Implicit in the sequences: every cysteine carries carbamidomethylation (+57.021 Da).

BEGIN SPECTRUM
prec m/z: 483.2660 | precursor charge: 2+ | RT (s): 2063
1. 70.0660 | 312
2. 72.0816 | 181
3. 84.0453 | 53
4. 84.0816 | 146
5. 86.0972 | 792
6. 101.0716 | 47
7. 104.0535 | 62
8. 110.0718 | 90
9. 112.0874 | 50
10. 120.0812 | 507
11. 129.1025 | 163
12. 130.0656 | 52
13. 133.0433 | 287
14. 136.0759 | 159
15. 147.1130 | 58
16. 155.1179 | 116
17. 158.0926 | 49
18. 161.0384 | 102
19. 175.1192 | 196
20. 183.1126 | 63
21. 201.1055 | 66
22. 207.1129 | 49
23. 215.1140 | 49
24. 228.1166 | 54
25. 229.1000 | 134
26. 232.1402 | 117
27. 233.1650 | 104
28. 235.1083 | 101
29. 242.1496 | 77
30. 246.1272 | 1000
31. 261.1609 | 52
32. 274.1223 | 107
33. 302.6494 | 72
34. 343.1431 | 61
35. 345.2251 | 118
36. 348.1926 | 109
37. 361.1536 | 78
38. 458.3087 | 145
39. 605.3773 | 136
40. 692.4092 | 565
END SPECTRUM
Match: CLSFLIGR
How sure: 0.99
Could also be: none
Elemental formula: C43H72N12O11S; Calculated monoisotopic mass: 964.5164 Da; Bonds covered: 6 of 7; Protein match: THAP domain containing protein 4 (EmuJ_000886000, A0A068Y8W3); Residues the ladder does not order: C1-L2
Annotated peaks:
86.0972	Imm-L/I
112.0874	Imm-R-NH3
120.0812	Imm-F
133.0433	a(1)
158.0926	y(1)-NH3
175.1192	y(1)
207.1129	internal SF-CO
215.1140	y(2)-NH3
232.1402	y(2)
233.1650	internal FL-CO
235.1083	internal SF
246.1272	a(2)
261.1609	internal FL
274.1223	b(2)
343.1431	b(3)-H2O
345.2251	y(3)
348.1926	internal LSF
361.1536	b(3)
458.3087	y(4)
605.3773	y(5)
692.4092	y(6)

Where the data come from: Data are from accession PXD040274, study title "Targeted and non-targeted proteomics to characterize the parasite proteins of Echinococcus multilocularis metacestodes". The sample under study is from Echinococcus multilocularis. Sample details: material: metacestode vesicle tissue; method: nanoLC C18, Q Exactive, data-dependent label-free. Protein cleavage by trypsin. Fragmentation | HCD.